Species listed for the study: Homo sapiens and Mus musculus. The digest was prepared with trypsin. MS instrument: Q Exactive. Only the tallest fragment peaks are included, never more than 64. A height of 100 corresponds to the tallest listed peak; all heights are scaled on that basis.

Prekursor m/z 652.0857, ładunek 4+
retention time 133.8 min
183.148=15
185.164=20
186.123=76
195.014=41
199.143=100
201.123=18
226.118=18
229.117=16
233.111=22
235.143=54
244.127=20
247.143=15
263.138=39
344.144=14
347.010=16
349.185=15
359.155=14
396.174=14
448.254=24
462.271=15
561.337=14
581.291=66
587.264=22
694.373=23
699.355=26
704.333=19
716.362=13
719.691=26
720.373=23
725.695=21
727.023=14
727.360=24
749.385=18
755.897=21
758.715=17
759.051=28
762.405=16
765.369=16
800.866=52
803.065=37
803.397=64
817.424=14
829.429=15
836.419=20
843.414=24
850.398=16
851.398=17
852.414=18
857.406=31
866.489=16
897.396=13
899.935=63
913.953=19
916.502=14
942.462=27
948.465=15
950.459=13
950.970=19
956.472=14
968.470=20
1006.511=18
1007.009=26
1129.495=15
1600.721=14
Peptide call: VVLDDKDYFLFRDGDILGKYVD
Confidence in the match: 99%
Alternative assignments: nothing close
Mods: none | Chemical formula: C121H181N27O37 | Theoretical neutral mass: 2604.3112 Da | Cleavages seen: 12 of 21 | Source protein: 10 kDa heat shock protein, mitochondrial (HSPE1, P61604) | Species: Homo sapiens
Fragment matches:
183.148=15 (?)
185.164=20 (?)
186.123=76 (?)
195.014=41 (?)
199.143=100 (b2)
201.123=18 (?)
226.118=18 (?)
229.117=16 (?)
233.111=22 (y2)
235.143=54 (?)
244.127=20 (?)
247.143=15 (?)
263.138=39 (?)
344.144=14 (internal-LDD)
347.010=16 (?)
349.185=15 (internal-GKY)
359.155=14 (internal-DDK)
396.174=14 (y3)
448.254=24 (internal-GKYV)
462.271=15 (internal-LGKY)
561.337=14 (?)
581.291=66 (y5)
587.264=22 (?)
694.373=23 (y6)
699.355=26 (y12++)
704.333=19 (?)
716.362=13 (?)
719.691=26 (?)
720.373=23 (?)
725.695=21 (?)
727.023=14 (y18+++)
727.360=24 (y18+++ isotope)
749.385=18 (?)
755.897=21 (y13++)
758.715=17 (?)
759.051=28 (?)
762.405=16 (?)
765.369=16 (y19+++)
800.866=52 (?)
803.065=37 (y20+++)
803.397=64 (y20+++ isotope)
817.424=14 (?)
829.429=15 (y14++)
836.419=20 (?)
843.414=24 (?)
850.398=16 (?)
851.398=17 (?)
852.414=18 (?)
857.406=31 (?)
866.489=16 (?)
897.396=13 (?)
899.935=63 (b15++)
913.953=19 (?)
916.502=14 (?)
942.462=27 (?)
948.465=15 (b8)
950.459=13 (?)
950.970=19 (?)
956.472=14 (b16++)
968.470=20 (y16++)
1006.511=18 (?)
1007.009=26 (?)
1129.495=15 (?)
1600.721=14 (?)